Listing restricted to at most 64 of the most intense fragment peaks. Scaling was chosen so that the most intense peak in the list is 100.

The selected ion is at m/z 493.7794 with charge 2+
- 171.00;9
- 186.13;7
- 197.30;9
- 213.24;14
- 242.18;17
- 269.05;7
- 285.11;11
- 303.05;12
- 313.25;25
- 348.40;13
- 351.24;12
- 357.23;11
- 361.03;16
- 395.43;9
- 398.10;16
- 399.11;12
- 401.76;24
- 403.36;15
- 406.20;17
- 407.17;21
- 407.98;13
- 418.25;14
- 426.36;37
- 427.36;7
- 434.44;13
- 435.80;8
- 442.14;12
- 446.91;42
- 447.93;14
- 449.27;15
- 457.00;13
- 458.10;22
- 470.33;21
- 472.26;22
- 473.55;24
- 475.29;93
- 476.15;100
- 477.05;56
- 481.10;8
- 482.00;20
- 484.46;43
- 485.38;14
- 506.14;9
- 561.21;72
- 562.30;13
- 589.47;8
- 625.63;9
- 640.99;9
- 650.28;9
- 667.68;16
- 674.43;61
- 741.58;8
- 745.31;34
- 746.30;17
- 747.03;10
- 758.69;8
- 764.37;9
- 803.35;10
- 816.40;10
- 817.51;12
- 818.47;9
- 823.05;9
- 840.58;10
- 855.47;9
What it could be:
#1 GLAAIAEDVK (confident, 99%)
Chemical formula: C43H75N11O15 | Matched intensity: 32% | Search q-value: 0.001 | Protein: Acetyltransferase component of pyruvate dehydrogenase complex (KP509_04G008900, A0A8T2USI9) | Residues: 445-454 | Taxon: Ceratopteris richardii | Observed mass: 985.544 Da
Marked peaks:
m/z 171.00: b2
m/z 242.18: b3
m/z 313.25: b4
m/z 361.03: y3
m/z 426.36: b5
m/z 427.36: b5 isotope
m/z 472.26: y4-H2O
m/z 484.46: precursor-H2O++
m/z 561.21: y5
m/z 562.30: y5 isotope
m/z 674.43: y6
m/z 741.58: b8
m/z 745.31: y7
m/z 746.30: y7 isotope
m/z 816.40: y8
m/z 840.58: b9

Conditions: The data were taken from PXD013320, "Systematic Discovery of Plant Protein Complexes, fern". Taxon: Ceratopteris richardii. Sample conditions: run type: fraction series; material: frond extract; extract: native extract, size exclusion chromatography. Cleavage enzyme: trypsin. What were the spectra measured on? Orbitrap Fusion. Fragment masses are of low resolution, good to about 0.5 m/z.